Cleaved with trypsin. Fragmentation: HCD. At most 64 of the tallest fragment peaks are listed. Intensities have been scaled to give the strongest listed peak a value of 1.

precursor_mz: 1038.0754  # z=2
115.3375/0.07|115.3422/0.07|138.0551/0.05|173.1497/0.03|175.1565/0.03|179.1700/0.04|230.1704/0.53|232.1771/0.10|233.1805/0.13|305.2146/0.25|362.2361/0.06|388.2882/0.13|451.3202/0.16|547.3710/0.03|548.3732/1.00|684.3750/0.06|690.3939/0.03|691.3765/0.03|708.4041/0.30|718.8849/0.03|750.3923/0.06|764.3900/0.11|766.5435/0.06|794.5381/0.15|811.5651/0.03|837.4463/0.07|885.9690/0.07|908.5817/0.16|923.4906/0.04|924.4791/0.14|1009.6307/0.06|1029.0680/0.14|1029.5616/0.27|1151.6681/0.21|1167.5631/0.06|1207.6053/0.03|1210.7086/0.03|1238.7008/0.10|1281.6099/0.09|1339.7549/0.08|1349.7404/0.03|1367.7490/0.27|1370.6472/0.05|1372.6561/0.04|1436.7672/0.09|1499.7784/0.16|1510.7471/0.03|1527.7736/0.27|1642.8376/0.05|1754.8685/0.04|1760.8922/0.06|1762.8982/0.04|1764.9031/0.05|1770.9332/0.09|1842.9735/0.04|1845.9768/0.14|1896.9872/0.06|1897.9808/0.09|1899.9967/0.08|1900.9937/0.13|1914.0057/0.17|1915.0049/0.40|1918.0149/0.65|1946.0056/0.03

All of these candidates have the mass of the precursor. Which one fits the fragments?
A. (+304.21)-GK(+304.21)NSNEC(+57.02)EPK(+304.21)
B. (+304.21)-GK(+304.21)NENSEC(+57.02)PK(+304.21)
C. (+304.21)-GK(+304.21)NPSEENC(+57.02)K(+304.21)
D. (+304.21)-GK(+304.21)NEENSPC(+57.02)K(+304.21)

Option B.

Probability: 99%
Peak identities:
whole tag	305.2146
b1	362.2361
y1	451.3202
y2	548.3732
b7(2+)	684.3750
y3-18	690.3939
y3-17	691.3765
y3	708.4041
b8(2+)	764.3900
a2	766.5435
b2	794.5381
y4	837.4463
b3	908.5817
y5	924.4791
parent-18(2+)	1029.0680
parent-17(2+)	1029.5616
b5	1151.6681
y7	1167.5631
a6	1210.7086
b6	1238.7008
y8	1281.6099
a7	1339.7549
b7-18	1349.7404
b7	1367.7490
a8	1499.7784
b8-17	1510.7471
b8	1527.7736